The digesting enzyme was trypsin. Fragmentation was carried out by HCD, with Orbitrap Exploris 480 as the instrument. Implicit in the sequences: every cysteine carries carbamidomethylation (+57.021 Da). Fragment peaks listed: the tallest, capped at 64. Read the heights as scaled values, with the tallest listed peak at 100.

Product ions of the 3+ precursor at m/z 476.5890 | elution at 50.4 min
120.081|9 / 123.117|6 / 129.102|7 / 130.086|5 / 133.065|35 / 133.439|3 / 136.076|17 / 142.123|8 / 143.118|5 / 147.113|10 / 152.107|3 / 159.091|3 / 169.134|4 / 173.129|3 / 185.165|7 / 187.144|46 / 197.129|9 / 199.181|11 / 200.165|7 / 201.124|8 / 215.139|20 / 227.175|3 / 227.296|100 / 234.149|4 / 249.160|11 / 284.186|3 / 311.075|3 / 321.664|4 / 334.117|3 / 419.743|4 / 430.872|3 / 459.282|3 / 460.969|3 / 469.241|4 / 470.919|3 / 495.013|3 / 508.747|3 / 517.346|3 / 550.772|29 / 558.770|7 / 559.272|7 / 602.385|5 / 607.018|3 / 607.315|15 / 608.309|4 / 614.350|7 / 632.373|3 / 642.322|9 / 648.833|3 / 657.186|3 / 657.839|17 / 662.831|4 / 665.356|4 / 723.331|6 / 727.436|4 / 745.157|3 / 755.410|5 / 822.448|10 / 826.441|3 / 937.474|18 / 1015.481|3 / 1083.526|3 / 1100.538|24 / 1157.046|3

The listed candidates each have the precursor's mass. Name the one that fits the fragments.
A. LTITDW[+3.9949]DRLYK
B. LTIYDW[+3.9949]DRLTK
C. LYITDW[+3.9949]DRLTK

B. Totals of matched b and y ions: 6 for A, 11 for B and 7 for C.

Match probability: 90%
Peaks accounted for:
147.11,y1
517.35,y4
632.37,y5
822.45,y6
937.47,y7
469.24,y7²⁺
1100.54,y8
550.77,y8²⁺
607.32,y9²⁺
657.84,y10²⁺
215.14,b2
129.10,y1-H2O
130.09,y1-NH3
648.83,y10-H2O²⁺
197.13,b2-H2O
187.14,a2
470.92,parent-NH3³⁺
136.08,imm. Y
159.09,imm. W